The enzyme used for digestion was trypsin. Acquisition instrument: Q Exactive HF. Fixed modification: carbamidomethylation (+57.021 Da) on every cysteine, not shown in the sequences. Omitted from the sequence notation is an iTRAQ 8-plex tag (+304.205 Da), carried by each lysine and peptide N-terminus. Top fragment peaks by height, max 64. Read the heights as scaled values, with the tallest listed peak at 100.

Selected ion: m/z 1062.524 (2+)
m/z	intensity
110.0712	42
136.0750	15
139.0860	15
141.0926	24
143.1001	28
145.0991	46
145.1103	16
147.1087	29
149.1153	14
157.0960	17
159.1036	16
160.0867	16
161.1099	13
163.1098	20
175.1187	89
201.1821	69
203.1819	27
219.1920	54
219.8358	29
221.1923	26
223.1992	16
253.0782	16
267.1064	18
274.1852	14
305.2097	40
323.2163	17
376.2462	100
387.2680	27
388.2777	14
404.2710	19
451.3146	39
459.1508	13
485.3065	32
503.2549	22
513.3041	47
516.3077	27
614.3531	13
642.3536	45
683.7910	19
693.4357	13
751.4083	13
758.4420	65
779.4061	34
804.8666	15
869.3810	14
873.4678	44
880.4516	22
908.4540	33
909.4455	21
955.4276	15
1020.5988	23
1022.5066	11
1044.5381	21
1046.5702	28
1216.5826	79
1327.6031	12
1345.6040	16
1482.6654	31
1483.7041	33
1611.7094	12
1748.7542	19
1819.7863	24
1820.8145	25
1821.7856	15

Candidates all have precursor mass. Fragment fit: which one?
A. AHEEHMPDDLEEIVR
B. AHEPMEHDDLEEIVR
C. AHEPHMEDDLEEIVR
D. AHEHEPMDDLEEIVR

AHEHEPMDDLEEIVR, labeled D. Ion matches (b and y): 16 for A, 14 for B, 14 for C and 18 for D.

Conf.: very high, 99%
Ions assigned:
ion	m/z
b1	376.25
y1	175.12
y10	1216.58
y6	758.44
b2	513.30
b3	642.35
y7	873.47
H immonium	110.07
whole tag	305.21
b4	779.41
b5	908.45
a2	485.31
y12	1482.67
y3	387.27
y4	516.31
a5	880.45
y14	1748.75
b9^2+	683.79
internal HE	267.11
y11	1345.60
b11^2+	804.87
b12^2+	869.38
y2	274.19
a3	614.35
a4	751.41
internal PMDD	459.15
y13	1611.71
y11-H2O	1327.60